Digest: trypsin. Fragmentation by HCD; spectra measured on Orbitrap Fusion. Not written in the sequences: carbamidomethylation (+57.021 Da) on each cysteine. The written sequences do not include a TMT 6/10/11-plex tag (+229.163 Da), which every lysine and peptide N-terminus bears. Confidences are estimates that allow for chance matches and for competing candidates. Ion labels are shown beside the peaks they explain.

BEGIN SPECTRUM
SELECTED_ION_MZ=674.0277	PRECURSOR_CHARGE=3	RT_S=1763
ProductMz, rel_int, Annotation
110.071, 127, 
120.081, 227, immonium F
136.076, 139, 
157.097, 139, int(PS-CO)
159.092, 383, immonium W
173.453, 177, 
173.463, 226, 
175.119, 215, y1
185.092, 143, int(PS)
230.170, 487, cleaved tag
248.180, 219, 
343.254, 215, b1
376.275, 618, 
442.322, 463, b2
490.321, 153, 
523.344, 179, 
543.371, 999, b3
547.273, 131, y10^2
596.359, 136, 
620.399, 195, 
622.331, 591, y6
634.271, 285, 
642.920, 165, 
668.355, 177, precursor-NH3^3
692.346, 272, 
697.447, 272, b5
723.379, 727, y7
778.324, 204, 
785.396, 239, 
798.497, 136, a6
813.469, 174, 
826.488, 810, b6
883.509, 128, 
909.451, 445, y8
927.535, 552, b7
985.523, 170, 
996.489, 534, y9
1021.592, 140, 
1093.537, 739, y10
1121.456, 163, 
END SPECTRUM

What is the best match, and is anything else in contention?
LVTPGETPSWTGSGFVR
Certainty: confident
Alternatives: none

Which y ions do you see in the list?
y1, y6, y7, y8, y9 and y10.